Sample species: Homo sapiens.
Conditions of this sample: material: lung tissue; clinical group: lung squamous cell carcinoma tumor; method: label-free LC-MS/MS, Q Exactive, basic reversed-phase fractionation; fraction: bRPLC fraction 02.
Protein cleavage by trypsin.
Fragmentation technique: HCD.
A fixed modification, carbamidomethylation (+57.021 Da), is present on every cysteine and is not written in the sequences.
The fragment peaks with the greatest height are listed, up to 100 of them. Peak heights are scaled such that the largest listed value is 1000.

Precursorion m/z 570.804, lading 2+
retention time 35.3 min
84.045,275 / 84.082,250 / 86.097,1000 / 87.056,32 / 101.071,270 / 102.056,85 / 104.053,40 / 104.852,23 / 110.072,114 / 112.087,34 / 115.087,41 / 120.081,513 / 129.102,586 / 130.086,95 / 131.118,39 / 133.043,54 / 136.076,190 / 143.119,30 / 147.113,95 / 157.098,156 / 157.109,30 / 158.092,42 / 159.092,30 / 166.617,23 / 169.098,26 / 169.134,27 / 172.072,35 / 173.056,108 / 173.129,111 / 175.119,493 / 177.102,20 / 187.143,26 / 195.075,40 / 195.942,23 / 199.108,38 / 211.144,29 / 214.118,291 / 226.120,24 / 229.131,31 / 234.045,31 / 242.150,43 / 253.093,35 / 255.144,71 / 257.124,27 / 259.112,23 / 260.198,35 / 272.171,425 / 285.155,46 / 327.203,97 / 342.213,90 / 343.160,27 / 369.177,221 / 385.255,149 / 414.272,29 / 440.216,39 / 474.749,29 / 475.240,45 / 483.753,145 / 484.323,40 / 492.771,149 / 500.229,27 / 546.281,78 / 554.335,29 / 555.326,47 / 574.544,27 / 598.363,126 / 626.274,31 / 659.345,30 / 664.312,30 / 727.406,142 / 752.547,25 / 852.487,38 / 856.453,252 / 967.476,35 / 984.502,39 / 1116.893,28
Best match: [Carbamyl]-IQEENVIPR
Conf.: 99%
Formula: C48H81N15O17
Calculated mass: 1139.5935 Da
Bond coverage: 8 of 8
Protein match: Leucine-rich PPR motif-containing protein, mitochondrial (LRPPRC, P42704)
Location: 981-989
Taxon: Homo sapiens
Observed mass: 1139.593 Da
Marked peaks:
86.097 imm(L/I)
129.102 a1
175.119 y1
272.171 y2
214.118 int NV
84.045 imm(E-H2O)
101.071 imm(Q)
856.453 y7
157.098 b1
385.255 y3
483.753 y8-H2O^2
727.406 y6
598.363 y5
327.203 int NVI
102.056 imm(E)
255.144 y2-NH3
285.155 b2
158.092 y1-NH3
484.323 y4
984.502 y8
967.476 y8-NH3
112.087 imm(R-NH3)
87.056 imm(N)
157.109 y1-H2O
211.144 int IP
343.160 int ENV